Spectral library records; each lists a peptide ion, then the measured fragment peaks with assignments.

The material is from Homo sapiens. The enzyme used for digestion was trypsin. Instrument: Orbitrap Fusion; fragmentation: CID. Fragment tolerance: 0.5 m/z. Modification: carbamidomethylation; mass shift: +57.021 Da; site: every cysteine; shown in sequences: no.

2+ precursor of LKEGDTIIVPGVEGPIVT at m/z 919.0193
416.28|6
457.14|7
486.25|7 = y5
527.47|7
533.34|12
555.35|7
583.14|10
584.30|7
622.30|8
623.43|6
640.90|11
642.24|8
650.41|12
675.28|15
678.78|13
679.47|8
681.01|8
696.66|10
697.81|10
703.52|7
704.78|8
705.51|9
708.97|10
710.22|10
713.14|31
721.45|7
722.73|9
724.32|8
725.50|9
729.60|9
740.23|7
743.29|7
744.30|8
745.10|8
749.50|29
750.43|12
751.39|7
753.36|7
754.30|19
757.41|21 = b7
760.59|10
770.73|12
771.56|11
783.54|7
788.91|17
789.97|7
796.67|10
799.59|19
801.87|8
810.10|20
811.14|16
820.26|17
825.09|8
834.92|8
845.58|8
850.59|9
856.47|12
859.64|13
860.60|11
863.70|11
865.30|10
868.45|100 = y9
869.46|57 = y9 isotope
870.48|34
871.55|20
872.43|12
876.01|10
901.42|8
902.35|6
928.99|7
930.24|9
941.47|7
942.58|7
943.35|9
944.51|8
951.81|8
952.64|6
962.63|7
967.64|28 = y10
968.62|13 = y10 isotope
969.58|89 = b9
970.56|58 = b9 isotope
971.61|22
990.59|8
1006.47|14
1017.90|14
1046.75|12
1056.02|8
1064.24|7
1067.68|11
1068.88|54
1069.66|27
1070.56|7
1100.43|8
1104.75|8
1113.86|12
1146.64|12
1199.64|7
1222.68|11 = b12
1351.87|9 = b13
P(correct): 99%

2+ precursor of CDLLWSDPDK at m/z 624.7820
179.12|4
185.11|6
230.01|6
250.17|4
262.19|5 = y2
276.05|39 = b2
277.07|8
278.02|7
311.04|5
349.07|5
359.24|34 = y3
360.18|8 = y3 isotope
361.17|12 = a3
363.11|3
371.05|3 = b3-H2O
389.16|72 = b3
390.19|17 = b3 isotope
391.15|4
425.98|4
428.95|10
443.07|6
447.16|5
448.20|3
453.24|5
474.28|12 = y4 or a4
475.31|5
484.59|4
489.35|5
493.55|4
502.22|17 = b4
503.21|8
505.28|12
509.31|4
511.43|4
521.31|4
522.37|3
526.22|5
527.22|9
530.02|4
537.25|4
557.55|5
559.39|4
561.24|46 = y5
562.22|18 = y5 isotope
563.25|5
571.36|5
573.44|4
575.40|6
576.33|9
586.56|3
589.24|3
590.19|3
593.03|3
594.57|4
602.66|5
607.21|7
616.08|21 = p-H2O²⁺
617.21|4
644.27|4
660.44|5
661.34|4
673.01|3
688.38|14 = b5
689.32|7 = b5 isotope
726.44|6
729.28|4 = y6-H2O
730.39|8
747.31|100 = y6
748.35|46 = y6 isotope
749.35|12
811.40|3
812.51|5
813.46|5
817.74|4
860.44|50 = y7
861.45|51
862.46|13
872.40|3 = b7-H2O
873.23|4
882.43|4
885.55|6
891.57|6
896.51|3
897.79|4
931.27|4
971.08|3
973.50|35 = y8
974.51|28 = y8 isotope
975.50|11
986.52|6
988.36|4
992.84|3
1045.36|3
1057.73|4
1079.14|3
1088.65|12 = y9
1089.49|10 = y9 isotope
1099.66|3
1117.79|4
1195.94|4
P(correct): 99%